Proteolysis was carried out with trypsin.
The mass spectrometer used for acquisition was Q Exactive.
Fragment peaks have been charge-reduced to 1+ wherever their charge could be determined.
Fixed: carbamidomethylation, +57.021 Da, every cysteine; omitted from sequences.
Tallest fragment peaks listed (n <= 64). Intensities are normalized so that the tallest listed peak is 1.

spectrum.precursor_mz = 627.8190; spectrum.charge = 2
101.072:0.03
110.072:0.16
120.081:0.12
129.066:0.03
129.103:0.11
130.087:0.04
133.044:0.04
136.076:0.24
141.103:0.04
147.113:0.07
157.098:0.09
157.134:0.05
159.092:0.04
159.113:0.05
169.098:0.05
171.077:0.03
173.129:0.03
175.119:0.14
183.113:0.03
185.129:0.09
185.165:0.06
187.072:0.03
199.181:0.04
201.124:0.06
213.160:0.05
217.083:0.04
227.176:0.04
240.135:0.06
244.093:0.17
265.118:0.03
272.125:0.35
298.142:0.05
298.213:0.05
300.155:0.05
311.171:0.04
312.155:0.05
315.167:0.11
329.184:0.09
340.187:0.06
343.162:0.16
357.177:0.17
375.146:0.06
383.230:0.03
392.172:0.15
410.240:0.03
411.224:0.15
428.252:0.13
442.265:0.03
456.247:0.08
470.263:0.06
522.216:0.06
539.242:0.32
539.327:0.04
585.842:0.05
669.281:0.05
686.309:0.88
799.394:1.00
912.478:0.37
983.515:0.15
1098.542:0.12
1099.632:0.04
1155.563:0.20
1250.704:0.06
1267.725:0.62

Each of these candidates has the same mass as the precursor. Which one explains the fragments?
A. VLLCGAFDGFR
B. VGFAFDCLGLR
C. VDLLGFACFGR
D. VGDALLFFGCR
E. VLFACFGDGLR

D. A count of matched b and y ions gives 3 for A, 4 for B, 3 for C, 13 for D and 3 for E.

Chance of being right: 0.99
Peak identities:
- y1, 175.12
- y3, 392.17
- y4, 539.24
- y5, 686.31
- y6, 799.39
- y7, 912.48
- y8, 983.52
- y9, 1098.54
- y10, 1155.56
- b2, 157.10
- b3, 272.13
- b4, 343.16
- b5, 456.25
- y3-NH3, 375.15
- y4-NH3, 522.22
- y5-NH3, 669.28
- a2, 129.10
- a4, 315.17
- a5, 428.25
- int(AL-CO), 157.13
- int(AL), 185.13
- int(DA), 187.07
- int(LL-CO), 199.18
- int(LL), 227.18
- int(GDA), 244.09
- int(ALL), 298.21
- int(DAL), 300.16
- int(GDAL), 357.18
- F immonium, 120.08
- C(cam) immonium, 133.04